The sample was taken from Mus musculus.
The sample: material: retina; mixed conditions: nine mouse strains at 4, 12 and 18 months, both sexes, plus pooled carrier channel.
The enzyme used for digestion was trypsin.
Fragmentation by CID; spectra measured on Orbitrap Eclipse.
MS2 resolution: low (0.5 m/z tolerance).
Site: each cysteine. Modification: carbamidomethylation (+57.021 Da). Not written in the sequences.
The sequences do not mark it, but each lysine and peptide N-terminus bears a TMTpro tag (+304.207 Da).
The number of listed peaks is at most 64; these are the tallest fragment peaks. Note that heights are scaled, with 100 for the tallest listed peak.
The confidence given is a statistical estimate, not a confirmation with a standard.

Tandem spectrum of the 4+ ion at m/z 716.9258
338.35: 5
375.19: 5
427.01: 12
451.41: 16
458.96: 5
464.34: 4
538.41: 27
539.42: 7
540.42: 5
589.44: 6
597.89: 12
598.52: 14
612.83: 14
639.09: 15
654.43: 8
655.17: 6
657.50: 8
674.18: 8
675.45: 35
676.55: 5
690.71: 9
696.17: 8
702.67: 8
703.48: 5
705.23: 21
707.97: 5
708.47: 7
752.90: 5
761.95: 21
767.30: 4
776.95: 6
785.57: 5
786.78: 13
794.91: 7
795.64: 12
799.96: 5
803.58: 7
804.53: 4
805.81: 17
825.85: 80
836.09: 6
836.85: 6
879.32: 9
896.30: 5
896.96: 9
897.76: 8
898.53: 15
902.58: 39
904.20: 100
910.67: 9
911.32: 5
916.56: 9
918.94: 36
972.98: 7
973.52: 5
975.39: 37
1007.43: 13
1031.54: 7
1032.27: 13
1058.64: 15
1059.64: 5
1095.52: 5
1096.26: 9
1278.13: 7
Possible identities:
- KDNIDITLQWLIQHSK	99%
Formula: C112[13C]21H217N27[15N]6O35
Calculated monoisotopic mass: 2863.6741 Da
Precursor mass error: -0.0 ppm
Share of listed intensity explained: 48%
Cleavages seen: 12 of 15
Precursor neutral mass: 2863.674 Da
Stretches of unproven order: K1-D2, N3-D5
Fragment assignments: 825.85 is b9++; 975.39 is b11++; 918.94 is b10++; 675.45 is y3; 538.41 is y2; 705.23 is b7++; 761.95 is b8++; 805.81 is b15+++; 451.41 is y1; 898.53 is y5-H2O; 1007.43 is y14++; 597.89 is b5++; 427.01 is b2++; 916.56 is y5; 654.43 is b6++; 657.50 is y3-H2O; 803.58 is y4; 539.42 is y2 isotope; 836.09 is y11++; 338.35 is y3++; 676.55 is y3 isotope; 458.96 is y5++; 785.57 is y4-H2O; 804.53 is y4 isotope